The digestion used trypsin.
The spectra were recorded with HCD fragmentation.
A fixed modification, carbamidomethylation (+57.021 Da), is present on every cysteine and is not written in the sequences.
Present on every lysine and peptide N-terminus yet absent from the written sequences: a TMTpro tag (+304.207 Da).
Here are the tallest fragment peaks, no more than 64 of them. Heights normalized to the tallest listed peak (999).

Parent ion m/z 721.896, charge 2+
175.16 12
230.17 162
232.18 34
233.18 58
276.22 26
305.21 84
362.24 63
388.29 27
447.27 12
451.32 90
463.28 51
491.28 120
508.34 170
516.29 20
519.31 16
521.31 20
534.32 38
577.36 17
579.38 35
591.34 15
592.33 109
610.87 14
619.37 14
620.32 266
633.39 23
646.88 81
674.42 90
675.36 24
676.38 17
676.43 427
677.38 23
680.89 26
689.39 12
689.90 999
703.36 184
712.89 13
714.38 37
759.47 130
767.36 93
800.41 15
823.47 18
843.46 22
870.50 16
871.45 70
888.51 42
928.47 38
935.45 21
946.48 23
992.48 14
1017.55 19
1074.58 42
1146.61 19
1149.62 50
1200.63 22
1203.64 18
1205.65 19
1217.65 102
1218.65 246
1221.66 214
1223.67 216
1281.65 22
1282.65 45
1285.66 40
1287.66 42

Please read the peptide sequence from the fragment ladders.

The precursor has m/z 721.896 and charge 2+, which gives a neutral mass of 1441.777 Da.

y ions in order from the C-terminus, measured from water plus a proton (19.018):
y1 451.32: +432.30 = K(+304.21)
y2 508.34: +57.02 = G
y3 579.38: +71.04 = A
y4 676.43: +97.05 = P
y5 823.47: +147.04 = M(+15.99)
Delta mass, final y ion to intact peptide (MH+): 619.31 = possibly E + W, after taking off the terminal +304.21

From the N-terminus, the b series, with one proton (1.007) as its origin:
b1 362.24: +361.23 = G with the terminal +304.21
b2 491.28: +129.04 = E
b3 620.32: +129.04 = E
b4 767.36: +147.04 = M(+15.99)
b6 935.45: +168.09 = possibly A + P
Remaining mass between the last b ion and MH+ - H2O: 489.32 = possibly G + K(+304.21)

The sequence assigned to this spectrum is GEEM[Oxidation]PAGK, and its computed mass is 1441.773 Da.

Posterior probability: 99%
Fragment ions: 451.32 is y1, 508.34 is y2, 579.38 is y3, 676.43 is y4, 823.47 is y5, 362.24 is b1, 491.28 is b2, 620.32 is b3, 767.36 is b4, 935.45 is b6, 759.47 is y5-CH4SO, 888.51 is y6-CH4SO, 1017.55 is y7-CH4SO, 703.36 is b4-CH4SO, 800.41 is b5-CH4SO, 871.45 is b6-CH4SO, 928.47 is b7-CH4SO, 463.28 is a2, 592.33 is a3, 689.90 is precursor-CH4SO(2+), 712.89 is precursor-H2O(2+), 305.21 is tag ion